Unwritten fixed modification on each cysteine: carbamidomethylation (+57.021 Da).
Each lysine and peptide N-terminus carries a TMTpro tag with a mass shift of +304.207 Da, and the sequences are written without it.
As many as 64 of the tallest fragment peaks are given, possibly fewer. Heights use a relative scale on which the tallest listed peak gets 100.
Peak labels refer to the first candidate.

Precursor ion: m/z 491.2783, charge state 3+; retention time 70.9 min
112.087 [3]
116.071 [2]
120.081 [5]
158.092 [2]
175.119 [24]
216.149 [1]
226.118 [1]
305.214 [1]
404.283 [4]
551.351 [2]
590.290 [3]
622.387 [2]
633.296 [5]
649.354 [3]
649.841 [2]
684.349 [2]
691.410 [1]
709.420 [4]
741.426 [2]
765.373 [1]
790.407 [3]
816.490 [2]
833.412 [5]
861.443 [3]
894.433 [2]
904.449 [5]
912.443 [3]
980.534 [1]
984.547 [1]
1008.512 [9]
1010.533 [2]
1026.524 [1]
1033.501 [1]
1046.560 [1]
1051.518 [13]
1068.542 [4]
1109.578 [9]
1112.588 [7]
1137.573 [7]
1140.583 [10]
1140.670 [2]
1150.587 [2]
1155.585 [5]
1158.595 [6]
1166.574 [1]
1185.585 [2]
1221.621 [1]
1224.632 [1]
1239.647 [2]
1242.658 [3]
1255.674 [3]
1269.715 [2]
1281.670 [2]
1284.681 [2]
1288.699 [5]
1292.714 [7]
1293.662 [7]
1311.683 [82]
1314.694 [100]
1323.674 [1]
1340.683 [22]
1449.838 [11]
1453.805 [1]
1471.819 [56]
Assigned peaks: 175.119 = y_1 +R, 1068.542 = y_9, 404.283 = b_1 +V, 551.351 = b_2 +F, 622.387 = b_3 +A, 709.420 = b_4 +S, 158.092 = y_1-NH3, 633.296 = y_5-NH3, 833.412 = y_7-NH3, 904.449 = y_8-NH3, 1051.518 = y_9-NH3, 691.410 = b_4-H2O, 1471.819 = p, 112.087 = imm R-NH3, 120.081 = imm F, 305.214 = whole tag
Sequences that fit: {"VFASLPQVER, carrying a sodium ion in place of a proton (+21.982 Da) at an undetermined site": "probable, 90%"}
Protein match: WD repeat-containing protein 1 (Wdr1, Q5RKI0)
Protein's organism: Rattus norvegicus
Measured neutral mass: 1470.813 Da

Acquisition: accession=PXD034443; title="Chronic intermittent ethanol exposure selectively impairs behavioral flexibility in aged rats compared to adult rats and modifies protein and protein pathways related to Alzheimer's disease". Derived from Rattus norvegicus. Recorded for this sample: material: hippocampus; time: aged (70 weeks old at start); tmt mix: ethanol gavage and water gavage rats; fraction: 11. Digestion: trypsin. Spectra from Q Exactive HF.